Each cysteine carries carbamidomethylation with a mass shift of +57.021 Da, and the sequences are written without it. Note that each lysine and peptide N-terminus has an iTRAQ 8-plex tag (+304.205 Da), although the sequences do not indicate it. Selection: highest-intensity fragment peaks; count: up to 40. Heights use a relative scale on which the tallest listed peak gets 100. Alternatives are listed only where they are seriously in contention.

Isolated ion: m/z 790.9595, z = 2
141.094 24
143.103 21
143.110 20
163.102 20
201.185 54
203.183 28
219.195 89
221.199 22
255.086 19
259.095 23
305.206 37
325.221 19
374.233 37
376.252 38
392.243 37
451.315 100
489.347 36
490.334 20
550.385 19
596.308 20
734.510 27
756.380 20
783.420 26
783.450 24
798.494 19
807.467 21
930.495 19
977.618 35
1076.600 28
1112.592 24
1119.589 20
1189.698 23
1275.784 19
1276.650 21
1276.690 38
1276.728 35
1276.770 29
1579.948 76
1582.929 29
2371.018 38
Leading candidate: SIYDFTVK
How sure: confident, 99%
Mods: only the fixed ones
Mass error: -1.7 ppm
Cleavages seen: 6 of 7
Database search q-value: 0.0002
Fragment annotation: 392.243 b1; 451.315 y1; 550.385 y2; 783.420 b4; 798.494 y4; 930.495 b5; 1076.600 y6; 1112.592 b7-H2O; 1189.698 y7

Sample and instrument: Source organism: Arachis hypogaea. Sample details: run type: fraction series; material: shell; extract: high-pH reversed-phase peptide fraction; itraq channels: mixed treatment conditions. The peptides result from digestion with trypsin. Instrument used: TripleTOF 5600.